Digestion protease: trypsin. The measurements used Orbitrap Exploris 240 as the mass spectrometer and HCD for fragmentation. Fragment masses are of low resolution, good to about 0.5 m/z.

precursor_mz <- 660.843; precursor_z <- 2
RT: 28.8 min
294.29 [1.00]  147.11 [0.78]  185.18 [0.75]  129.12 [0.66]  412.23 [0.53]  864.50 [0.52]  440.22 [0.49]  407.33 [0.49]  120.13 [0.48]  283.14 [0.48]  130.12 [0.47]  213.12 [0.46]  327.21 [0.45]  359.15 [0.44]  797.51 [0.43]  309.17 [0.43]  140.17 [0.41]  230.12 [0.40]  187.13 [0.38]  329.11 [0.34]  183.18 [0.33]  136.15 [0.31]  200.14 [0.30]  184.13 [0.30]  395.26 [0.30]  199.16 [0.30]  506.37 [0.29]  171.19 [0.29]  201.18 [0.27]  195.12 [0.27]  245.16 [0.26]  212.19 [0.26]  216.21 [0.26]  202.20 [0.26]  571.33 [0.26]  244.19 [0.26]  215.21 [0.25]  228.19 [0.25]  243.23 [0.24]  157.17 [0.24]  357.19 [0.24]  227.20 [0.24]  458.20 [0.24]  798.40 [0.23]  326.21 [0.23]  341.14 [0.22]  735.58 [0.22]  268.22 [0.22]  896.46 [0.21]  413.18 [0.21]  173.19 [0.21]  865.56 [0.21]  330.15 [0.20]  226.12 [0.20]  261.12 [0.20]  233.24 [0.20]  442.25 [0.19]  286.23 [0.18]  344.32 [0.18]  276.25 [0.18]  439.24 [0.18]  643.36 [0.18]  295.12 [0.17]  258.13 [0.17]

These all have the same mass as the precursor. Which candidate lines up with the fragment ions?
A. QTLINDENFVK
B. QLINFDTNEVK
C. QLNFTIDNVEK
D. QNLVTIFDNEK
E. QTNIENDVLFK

E (QTNIENDVLFK). The b and y ion matches total 3 for A, 1 for B, 3 for C, 4 for D and 8 for E.

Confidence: very high
Explained peaks:
120.13 → imm. F
129.12 → y1-18
147.11 → y1
212.19 → b2-18
213.12 → b2-17
230.12 → b2
276.25 → y2-18
294.29 → y2
326.21 → b3-18
327.21 → b3-17
344.32 → b3
407.33 → y3
439.24 → b4-18
440.22 → b4-17
506.37 → y4
735.58 → y6
864.50 → y7
865.56 → y7+i
896.46 → b8-18